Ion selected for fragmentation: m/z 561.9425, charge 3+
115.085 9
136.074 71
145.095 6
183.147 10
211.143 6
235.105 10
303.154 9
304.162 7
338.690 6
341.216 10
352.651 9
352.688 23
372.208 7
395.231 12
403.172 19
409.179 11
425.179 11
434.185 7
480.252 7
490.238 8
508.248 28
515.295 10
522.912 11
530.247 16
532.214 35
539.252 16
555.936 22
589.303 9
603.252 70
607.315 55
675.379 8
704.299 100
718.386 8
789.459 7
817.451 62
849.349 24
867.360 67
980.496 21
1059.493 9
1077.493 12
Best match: VGDHVVPLYTAEC[+125.0477]R - confident
Formula: C74H114N20O23S
Error: -1.8 ppm
Bond coverage: 9 of 13
Neutral mass: 1682.806 Da
Order not fixed by the main ion series: V1-H4, C13-R14
Identified fragments: 136.07 -> immonium Y, 183.15 -> internal-PL-CO, 211.14 -> internal-PL, 304.16 -> b6 2+, 352.65 -> y5 2+, 352.69 -> b7 2+, 403.17 -> y2, 409.18 -> b4, 425.18 -> y6-H2O 2+, 434.19 -> y6 2+, 480.25 -> a5, 490.24 -> b5-H2O, 508.25 -> b5, 530.25 -> y8-H2O 2+, 532.21 -> y3, 539.25 -> y8 2+, 555.94 -> prec-H2O 3+, 589.30 -> b6-H2O, 603.25 -> y4, 607.32 -> b6, 704.30 -> y5, 789.46 -> a8, 817.45 -> b8, 849.35 -> y6-H2O, 867.36 -> y6, 1059.49 -> y8-H2O, 1077.49 -> y8

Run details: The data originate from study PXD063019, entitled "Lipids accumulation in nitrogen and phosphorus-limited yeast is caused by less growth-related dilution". Organisms in this study: Yarrowia lipolytica and Rhodotorula toruloides. The sample: strain: IFO0880; material: cells; method: label-free data-dependent acquisition, Orbitrap Fusion Lumos. Enzyme: trypsin. These are HCD spectra.